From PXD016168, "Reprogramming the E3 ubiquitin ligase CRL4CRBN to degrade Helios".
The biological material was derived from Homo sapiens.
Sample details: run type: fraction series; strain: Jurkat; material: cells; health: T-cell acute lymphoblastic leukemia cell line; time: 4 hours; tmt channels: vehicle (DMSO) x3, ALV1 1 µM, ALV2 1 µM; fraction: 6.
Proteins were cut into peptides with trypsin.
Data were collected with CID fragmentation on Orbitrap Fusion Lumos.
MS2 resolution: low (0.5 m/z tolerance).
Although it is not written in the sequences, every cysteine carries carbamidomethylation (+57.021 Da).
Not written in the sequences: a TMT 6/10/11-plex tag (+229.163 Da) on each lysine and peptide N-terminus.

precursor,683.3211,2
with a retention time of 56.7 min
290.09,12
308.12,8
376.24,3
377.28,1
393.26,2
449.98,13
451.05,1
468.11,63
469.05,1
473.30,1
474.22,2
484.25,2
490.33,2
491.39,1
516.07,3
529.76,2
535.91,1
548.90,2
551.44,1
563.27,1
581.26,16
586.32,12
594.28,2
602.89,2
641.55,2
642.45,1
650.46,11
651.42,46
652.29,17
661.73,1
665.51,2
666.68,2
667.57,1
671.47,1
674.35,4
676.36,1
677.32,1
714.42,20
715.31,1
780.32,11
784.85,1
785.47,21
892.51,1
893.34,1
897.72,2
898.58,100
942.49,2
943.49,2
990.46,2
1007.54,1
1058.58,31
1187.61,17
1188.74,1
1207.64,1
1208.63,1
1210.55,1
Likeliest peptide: ENIQALCEC, 99%
PTMs: only the fixed ones | Chemical formula: C52[13C]4H93N14[15N]O20S2 | Precursor error: +0.7 ppm | Explained intensity: 72% | Cleavages seen: 6 of 8 | Protein match: Integrator complex subunit 7 (INTS7, Q9NVH2) | Location: 290-298 | Protein's organism: Homo sapiens | Measured neutral mass: 1364.628 Da
Matched peaks:
b6 898.58
y3 468.11
b7 1058.58
b5 785.47
b4 714.42
y5 652.29
b8 1187.61
y4 581.26
b3 586.32
y2-H2O 290.09
y6 780.32
y2 308.12
prec-H2O++ 674.35
y3 isotope 469.05
b4 isotope 715.31
b8 isotope 1188.74